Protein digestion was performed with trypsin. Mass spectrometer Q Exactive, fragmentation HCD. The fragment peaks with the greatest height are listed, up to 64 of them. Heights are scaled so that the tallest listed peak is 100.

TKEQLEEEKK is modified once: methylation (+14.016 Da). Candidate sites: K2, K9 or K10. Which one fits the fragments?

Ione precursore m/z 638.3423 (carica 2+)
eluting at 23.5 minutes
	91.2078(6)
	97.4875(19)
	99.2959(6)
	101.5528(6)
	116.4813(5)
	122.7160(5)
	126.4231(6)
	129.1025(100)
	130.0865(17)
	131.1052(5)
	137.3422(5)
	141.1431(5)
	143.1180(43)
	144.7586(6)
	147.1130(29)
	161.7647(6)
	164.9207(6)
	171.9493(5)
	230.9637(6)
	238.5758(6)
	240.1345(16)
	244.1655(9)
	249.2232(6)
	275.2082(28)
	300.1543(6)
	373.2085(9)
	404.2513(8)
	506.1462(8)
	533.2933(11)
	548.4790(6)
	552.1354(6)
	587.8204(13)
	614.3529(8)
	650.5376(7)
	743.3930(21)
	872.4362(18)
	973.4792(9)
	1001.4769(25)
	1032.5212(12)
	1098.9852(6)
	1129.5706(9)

The modification is located at K2, i.e. TK[+14.0157]EQLEEEKK. Localization to K2 is in line with y2+ at 275.2082, b6+ at 743.3930 and b8+ at 1001.4769; localization to K9 is not. The modification must be on K2, not on K10, to fit y1+ at 147.1130, y2+ at 275.2082 and b8+ at 1001.4769.

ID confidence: 90%
Peak labels: y1-H2O+ = 129.10, y1+ = 147.11, y2+ = 275.21, b8+ = 1001.48, b6+ = 743.39, b7+ = 872.44, y1-NH3+ = 130.09, y9++ = 587.82, y8+ = 1032.52, y4+ = 533.29, b3+ = 373.21, b2+ = 244.17, b9+ = 1129.57, a8+ = 973.48, y3+ = 404.25, b5+ = 614.35